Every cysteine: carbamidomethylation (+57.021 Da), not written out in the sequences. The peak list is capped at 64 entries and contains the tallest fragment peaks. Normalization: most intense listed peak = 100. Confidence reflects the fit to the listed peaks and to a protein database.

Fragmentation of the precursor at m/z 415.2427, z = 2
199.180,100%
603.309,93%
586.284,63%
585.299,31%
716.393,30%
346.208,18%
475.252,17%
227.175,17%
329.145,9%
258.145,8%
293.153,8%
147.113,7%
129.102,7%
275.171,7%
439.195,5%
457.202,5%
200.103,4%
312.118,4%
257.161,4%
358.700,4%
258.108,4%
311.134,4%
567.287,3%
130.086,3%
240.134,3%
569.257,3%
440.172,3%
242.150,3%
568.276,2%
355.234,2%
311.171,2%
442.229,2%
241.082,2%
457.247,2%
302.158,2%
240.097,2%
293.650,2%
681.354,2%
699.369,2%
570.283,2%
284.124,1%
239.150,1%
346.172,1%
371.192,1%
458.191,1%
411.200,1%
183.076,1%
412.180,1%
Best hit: LIQEAQK (medium); LLQEAQK (very low)
Observed mass: 828.471 Da
Fragment matches for the leading candidate:
129.102 → y1-H2O
130.086 → y1-NH3
147.113 → y1
199.180 → a2
200.103 → internal-AQ
227.175 → b2
240.097 → internal-QE-H2O
242.150 → internal-IQ
257.161 → y2-H2O
258.108 → internal-QE
258.145 → y2-NH3
275.171 → y2
293.153 → y5-H2O++
302.158 → y5++
311.134 → internal-QEA-H2O
329.145 → internal-QEA
346.208 → y3
355.234 → b3
358.700 → y6++
371.192 → internal-IQE
442.229 → internal-IQEA
457.202 → internal-QEAQ
475.252 → y4
585.299 → y5-H2O
586.284 → y5-NH3
603.309 → y5
699.369 → y6-NH3
716.393 → y6

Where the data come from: The origin of the sample is Homo sapiens. Digestion enzyme: trypsin. The data were collected using HCD fragmentation.